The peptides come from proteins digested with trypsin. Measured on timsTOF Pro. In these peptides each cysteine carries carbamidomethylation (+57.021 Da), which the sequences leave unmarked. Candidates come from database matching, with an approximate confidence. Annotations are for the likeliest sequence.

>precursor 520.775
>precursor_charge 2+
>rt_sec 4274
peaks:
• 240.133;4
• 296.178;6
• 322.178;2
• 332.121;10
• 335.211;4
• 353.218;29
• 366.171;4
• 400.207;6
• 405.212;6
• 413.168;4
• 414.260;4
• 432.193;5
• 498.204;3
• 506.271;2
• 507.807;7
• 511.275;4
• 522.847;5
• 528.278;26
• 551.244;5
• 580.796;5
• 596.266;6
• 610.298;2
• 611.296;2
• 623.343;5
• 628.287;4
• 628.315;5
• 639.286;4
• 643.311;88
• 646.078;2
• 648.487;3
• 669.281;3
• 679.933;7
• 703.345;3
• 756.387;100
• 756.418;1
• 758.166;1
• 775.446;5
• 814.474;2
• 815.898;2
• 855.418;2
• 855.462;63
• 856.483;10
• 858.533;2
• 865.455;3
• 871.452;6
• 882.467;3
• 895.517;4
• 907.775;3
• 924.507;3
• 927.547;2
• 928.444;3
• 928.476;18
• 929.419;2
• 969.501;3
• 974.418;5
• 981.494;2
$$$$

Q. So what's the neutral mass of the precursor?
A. Neutral mass = 2 × (m/z − 1.00728) = 1039.535 Da.

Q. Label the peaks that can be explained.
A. 528.278 y(4), 643.311 y(5), 756.387 y(6), 855.462 y(7), 969.501 y(8)

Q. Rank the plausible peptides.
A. ANVIDSFFK
Confidence in the match: confident

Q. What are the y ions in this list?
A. y4, y5, y6, y7 and y8.

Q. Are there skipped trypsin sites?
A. Count: 0.

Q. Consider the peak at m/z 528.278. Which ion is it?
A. For m/z 528.278, the assignment is y(4): the last 4 residues (SFFK), charge 1+.